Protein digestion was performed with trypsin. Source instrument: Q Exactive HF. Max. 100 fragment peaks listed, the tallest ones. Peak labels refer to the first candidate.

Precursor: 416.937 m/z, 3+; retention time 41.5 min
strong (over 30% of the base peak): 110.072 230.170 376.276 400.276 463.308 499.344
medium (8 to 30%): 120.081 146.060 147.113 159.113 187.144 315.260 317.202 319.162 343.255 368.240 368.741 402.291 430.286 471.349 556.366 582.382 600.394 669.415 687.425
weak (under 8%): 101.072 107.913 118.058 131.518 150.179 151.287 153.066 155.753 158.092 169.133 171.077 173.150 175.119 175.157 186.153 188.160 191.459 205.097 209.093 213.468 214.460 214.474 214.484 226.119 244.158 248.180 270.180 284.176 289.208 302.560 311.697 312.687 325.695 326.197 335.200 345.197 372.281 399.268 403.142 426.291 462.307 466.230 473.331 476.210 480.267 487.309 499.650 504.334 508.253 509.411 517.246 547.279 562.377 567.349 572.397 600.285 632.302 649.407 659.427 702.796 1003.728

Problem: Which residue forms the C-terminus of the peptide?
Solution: Lysine, K.

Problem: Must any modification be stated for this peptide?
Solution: Yep: a TMT 6/10/11-plex tag on the N-terminus and a TMT 6/10/11-plex tag on K8.

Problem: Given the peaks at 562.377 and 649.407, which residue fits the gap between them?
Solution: The difference is 87.030, which corresponds to serine (S), residue mass 87.032.

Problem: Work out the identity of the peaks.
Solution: 376.276 y1, 463.308 y2, 562.377 y3, 649.407 y4, 343.255 b1, 400.276 b2, 499.344 b3, 600.394 b4, 687.425 b5, 582.382 b4-H2O, 669.415 b5-H2O, 315.260 a1, 372.281 a2, 471.349 a3, 572.397 a4, 659.427 a5, 230.170 cleaved tag

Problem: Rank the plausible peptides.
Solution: (tmt)-LGVTSVSK(tmt)
Confidence: confident, 99%